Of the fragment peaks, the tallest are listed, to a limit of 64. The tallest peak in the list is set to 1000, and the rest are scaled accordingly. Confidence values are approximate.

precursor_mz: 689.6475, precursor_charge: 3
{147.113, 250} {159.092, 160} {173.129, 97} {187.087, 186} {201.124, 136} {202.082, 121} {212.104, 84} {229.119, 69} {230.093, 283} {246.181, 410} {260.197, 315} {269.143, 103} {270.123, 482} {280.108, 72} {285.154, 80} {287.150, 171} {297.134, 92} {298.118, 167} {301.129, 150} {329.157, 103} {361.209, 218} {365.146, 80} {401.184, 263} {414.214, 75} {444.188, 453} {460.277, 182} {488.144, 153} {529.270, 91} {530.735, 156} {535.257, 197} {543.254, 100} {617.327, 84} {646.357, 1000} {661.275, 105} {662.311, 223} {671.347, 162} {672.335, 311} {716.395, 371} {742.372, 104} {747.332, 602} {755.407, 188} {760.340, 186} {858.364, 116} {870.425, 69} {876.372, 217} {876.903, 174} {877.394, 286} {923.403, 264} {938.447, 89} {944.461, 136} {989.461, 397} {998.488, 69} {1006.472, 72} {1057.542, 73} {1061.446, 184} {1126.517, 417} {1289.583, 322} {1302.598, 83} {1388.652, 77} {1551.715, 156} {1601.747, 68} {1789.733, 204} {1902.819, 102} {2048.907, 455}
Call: QWSNYVYHIEPDC(cam)DLK - near certain, 99%
Modified residues: carbamidomethylation on C13
Theoretical neutral mass: 2065.9204 Da
Mass error: +0.1 ppm
Explained intensity: 43%
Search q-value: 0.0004
Taxon: Nematostella vectensis
Precursor neutral mass: 2065.921 Da
Order not shown by the fragments: Q1-W2, S3-N4, P11-D12, C13-D14
Ions assigned: y1 (147.113) | immonium W (159.092) | y2 (260.197) | a2 (287.150) | b2-18 (297.134) | b2-17 (298.118) | internal SNY (365.146) | internal YHI (414.214) | internal PDC(cam)D (488.144) | b8-18^2+ (530.735) | y4 (535.257) | internal YHIE (543.254) | b5-18 (661.275) | y6 (747.332) | b6-18 (760.340) | y7-18 (858.364) | y7 (876.372) | y14^2+ (876.903) | b7-18 (923.403) | y8 (989.461) | b8-17 (1061.446) | y9 (1126.517) | y10 (1289.583) | b10-18 (1302.598) | y11 (1388.652) | y12 (1551.715) | b14-18 (1789.733) | b15-18 (1902.819)

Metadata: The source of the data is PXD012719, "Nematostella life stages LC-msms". Sample origin: Nematostella vectensis. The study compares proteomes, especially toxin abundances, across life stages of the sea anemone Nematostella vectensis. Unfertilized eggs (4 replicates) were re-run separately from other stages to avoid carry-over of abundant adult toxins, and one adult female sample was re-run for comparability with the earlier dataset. Digestion enzyme: trypsin. Instrument used: Q Exactive. Processing: isotope clusters collapsed and converted to charge 1; other peaks left as measured.